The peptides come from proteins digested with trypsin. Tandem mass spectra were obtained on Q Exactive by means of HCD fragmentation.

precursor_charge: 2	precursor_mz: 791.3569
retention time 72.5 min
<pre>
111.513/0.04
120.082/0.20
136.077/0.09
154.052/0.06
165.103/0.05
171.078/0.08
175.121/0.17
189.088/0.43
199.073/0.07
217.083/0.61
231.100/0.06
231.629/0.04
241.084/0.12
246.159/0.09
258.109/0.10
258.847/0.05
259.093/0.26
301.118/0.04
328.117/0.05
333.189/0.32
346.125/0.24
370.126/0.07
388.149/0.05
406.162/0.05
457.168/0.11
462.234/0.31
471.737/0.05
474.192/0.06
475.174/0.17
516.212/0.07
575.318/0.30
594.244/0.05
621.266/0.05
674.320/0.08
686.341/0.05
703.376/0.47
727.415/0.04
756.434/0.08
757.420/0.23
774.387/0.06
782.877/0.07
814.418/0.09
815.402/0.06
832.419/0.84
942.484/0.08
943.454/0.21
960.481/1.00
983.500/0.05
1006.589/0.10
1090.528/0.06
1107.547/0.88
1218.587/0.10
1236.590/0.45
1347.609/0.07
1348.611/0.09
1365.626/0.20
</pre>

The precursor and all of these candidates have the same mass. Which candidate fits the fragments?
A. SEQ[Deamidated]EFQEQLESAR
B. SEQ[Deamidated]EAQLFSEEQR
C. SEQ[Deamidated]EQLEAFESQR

Best fit: A
Compare the matched b and y ions: 14 for A, 7 for B and 7 for C.

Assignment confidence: 99%
Peak labels: 120.082 imm. F | 175.121 y_1+ | 189.088 a_2+ | 199.073 b_2-H2O+ | 217.083 b_2+ | 231.100 internal-EQ[Deamidated]-CO | 241.084 internal-EQ[Deamidated]-H2O | 246.159 y_2+ | 258.109 internal-QE | 259.093 internal-EQ[Deamidated] | 328.117 b_3-H2O+ | 333.189 y_3+ | 346.125 b_3+ | 388.149 internal-Q[Deamidated]EF-H2O | 406.162 internal-Q[Deamidated]EF | 462.234 y_4+ | 471.737 y_8-H2O++ | 475.174 b_4+ | 575.318 y_5+ | 674.320 y_11-H2O++ | 686.341 y_6-NH3+ | 703.376 y_6+ | 814.418 y_7-H2O+ | 815.402 y_7-NH3+ | 832.419 y_7+ | 943.454 y_8-NH3+ | 960.481 y_8+ | 1090.528 y_9-NH3+ | 1107.547 y_9+ | 1218.587 y_10-H2O+ | 1236.590 y_10+ | 1347.609 y_11-H2O+ | 1348.611 y_11-NH3+ | 1365.626 y_11+